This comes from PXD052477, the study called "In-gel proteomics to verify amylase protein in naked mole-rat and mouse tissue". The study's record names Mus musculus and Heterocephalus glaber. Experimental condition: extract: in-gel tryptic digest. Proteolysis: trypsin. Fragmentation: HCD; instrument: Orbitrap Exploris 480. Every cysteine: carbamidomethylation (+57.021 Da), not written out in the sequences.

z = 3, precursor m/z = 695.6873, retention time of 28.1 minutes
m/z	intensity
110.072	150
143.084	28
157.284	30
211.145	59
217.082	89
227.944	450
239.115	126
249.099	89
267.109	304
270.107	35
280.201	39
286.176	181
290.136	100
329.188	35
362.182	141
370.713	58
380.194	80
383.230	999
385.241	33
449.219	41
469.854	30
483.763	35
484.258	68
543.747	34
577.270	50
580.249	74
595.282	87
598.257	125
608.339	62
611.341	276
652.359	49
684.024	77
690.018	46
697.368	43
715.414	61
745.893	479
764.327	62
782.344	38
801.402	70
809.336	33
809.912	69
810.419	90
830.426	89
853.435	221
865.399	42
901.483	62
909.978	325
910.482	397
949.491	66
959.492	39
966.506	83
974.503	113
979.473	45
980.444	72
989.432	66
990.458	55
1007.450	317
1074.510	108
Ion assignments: immonium H = 110.072, a2 = 239.115, b2-H2O = 249.099, b2 = 267.109, int(PGD) = 270.107, y3 = 329.188, b3-H2O = 362.182, y7++ = 370.713, b3 = 380.194, b4-H2O = 449.219, y9++ = 483.763, b5-H2O = 577.270, b5 = 595.282, y12++ = 611.341, y6-NH3 = 652.359, precursor-NH3+++ = 690.018, y14++ = 697.368, y15++ = 745.893, y16-NH3++ = 801.402, y16++ = 809.912, y16++ isotope = 810.419, y17++ = 853.435, y18++ = 909.978, y18++ isotope = 910.482, y9-NH3 = 949.491, y9 = 966.506, y19++ = 974.503
Proposed sequence: HELSQPGDLAAPEAPRSPGR
Conf.: 99%
Elemental formula: C88H141N29O30
Share of listed intensity explained: 50%
Cleavages seen: 10 of 19
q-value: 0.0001
Order not shown by the fragments: G7-D8, L9-A11, P12-E13, A14-S17, P18-R20